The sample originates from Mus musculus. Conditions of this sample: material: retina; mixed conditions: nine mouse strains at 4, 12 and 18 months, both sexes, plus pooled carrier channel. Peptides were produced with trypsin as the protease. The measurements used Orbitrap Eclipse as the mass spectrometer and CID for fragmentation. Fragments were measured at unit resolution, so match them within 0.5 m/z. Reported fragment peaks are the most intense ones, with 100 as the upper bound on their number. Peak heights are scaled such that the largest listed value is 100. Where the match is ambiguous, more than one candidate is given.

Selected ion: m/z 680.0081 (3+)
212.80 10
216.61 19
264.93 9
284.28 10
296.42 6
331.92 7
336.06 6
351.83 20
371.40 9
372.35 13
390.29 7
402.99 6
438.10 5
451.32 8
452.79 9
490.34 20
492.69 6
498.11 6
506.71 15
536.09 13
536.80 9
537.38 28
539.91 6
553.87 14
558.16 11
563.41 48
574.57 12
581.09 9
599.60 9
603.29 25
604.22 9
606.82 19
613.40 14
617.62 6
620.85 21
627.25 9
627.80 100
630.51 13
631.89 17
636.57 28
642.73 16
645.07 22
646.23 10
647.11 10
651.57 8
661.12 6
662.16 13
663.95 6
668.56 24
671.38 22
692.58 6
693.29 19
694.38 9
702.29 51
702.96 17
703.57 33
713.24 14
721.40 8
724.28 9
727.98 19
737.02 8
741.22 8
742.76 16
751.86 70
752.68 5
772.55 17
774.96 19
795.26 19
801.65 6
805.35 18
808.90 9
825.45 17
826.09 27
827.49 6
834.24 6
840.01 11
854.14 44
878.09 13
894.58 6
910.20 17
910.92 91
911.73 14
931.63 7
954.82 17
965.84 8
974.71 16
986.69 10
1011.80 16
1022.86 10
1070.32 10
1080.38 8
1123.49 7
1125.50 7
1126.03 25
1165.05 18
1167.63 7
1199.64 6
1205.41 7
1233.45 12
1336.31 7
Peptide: (+304.21)-ANPDPNC(+57.02)C(+57.02)LGVFGLSL - 0.90
PTMs: a TMTpro tag on the N-terminus, carbamidomethylation on C7 and carbamidomethylation on C8
Chemical formula: C82[13C]7H141N21[15N]2O27S2
Calculated mass: 2036.9984 Da
Error: +2.0 ppm
Explained intensity: 22%
Specificity: one end was not made by the enzyme
Peaks accounted for: 910.92 b14^2+, 751.86 b11^2+, 702.29 b4 or b10^2+, 854.14 b13^2+, 490.34 b2, 805.35 y8, 825.45 b12^2+, 536.09 y5, 1233.45 b8, 1125.50 y10